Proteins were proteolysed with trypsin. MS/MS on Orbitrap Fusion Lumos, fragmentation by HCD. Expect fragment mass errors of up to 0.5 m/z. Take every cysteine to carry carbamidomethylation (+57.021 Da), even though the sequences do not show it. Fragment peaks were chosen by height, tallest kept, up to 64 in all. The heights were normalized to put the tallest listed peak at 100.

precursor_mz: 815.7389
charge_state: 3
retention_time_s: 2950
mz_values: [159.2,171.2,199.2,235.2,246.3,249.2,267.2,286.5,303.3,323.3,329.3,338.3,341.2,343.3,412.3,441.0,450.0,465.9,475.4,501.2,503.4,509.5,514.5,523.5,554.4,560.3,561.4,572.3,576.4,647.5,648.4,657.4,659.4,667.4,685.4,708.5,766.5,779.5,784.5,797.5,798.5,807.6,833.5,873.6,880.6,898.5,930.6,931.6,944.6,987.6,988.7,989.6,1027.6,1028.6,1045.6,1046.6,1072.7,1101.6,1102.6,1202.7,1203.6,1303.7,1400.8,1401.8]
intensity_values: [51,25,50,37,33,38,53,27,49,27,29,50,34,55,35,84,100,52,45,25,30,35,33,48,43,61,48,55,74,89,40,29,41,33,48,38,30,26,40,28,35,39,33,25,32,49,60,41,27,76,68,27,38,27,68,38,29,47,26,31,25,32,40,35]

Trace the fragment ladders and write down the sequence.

For precursor m/z 815.7389 and charge 3+: neutral mass 2444.195 Da.

Take water plus a proton (19.018) as the start and read the y series from the C-terminus:
y2 246.3: +227.3 = possibly A + R, or K/Q + V, or L/I + N (order not shown)
y3 303.3: +57.0 = G
y5 475.4: +172.1 = possibly A + T, or D + G (order not shown)
y6 576.4: +101.0 = T
y7 647.5: +71.1 = A
y8 833.5: +186.0 = W
y9 930.6: +97.1 = P
y10 987.6: +57.0 = G
y11 1101.6: +114.0 = N
y12 1202.7: +101.1 = T
y13 1303.7: +101.0 = T
y14 1400.8: +97.1 = P
From the final y ion to the full peptide (MH+): 1044.4 = a gap that this step does not resolve

The b-ion series, read from the N-terminus, with a start of 1.007 (one proton):
b2 267.2: +266.2 = possibly E + H (order not shown)
b3 338.3: +71.1 = A
b5 572.3: +234.0 = possibly A + Y, or F + S, or H + P, or M(+15.99) + S (order not shown)
b6 685.4: +113.1 = L/I
b7 784.5: +99.1 = V
b8 898.5: +114.0 = N
b9 1045.6: +147.1 = F

These steps get as far as {266.2}A{234.0}LVNFPTTNGPWAT{172.1}G{227.3}, leaving the gaps open. Each L may be isoleucine.

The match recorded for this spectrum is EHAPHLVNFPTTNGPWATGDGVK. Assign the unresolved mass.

EH accounts for the 266.2 gap (calc. 266.102).
PH accounts for the 234.0 gap (calc. 234.112).
GD accounts for the 172.1 gap (calc. 172.048).
VK accounts for the 227.3 gap (calc. 227.163).
Its calculated mass is 2444.187 Da, and the precursor gives 2444.195.

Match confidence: near certain
Peak labels:
Imm-W	159.2
y2	246.3
b2-H2O	249.2
b2	267.2
b5 2+	286.5
y3	303.3
b3	338.3
b6 2+	343.3
b8 2+	450.0
y9 2+	465.9
y5	475.4
b9 2+	523.5
b5-H2O	554.4
b5	572.3
y6	576.4
y7	647.5
y7 M+1	648.4
a6	657.4
b6-H2O	667.4
b6	685.4
b7-H2O	766.5
b7	784.5
y8	833.5
b8	898.5
y9	930.6
y9 M+1	931.6
y10	987.6
b9-H2O	1027.6
b9	1045.6
b9 M+1	1046.6
y11	1101.6
y11 M+1	1102.6
y12	1202.7
y12 M+1	1203.6
y13	1303.7
y14	1400.8
y14 M+1	1401.8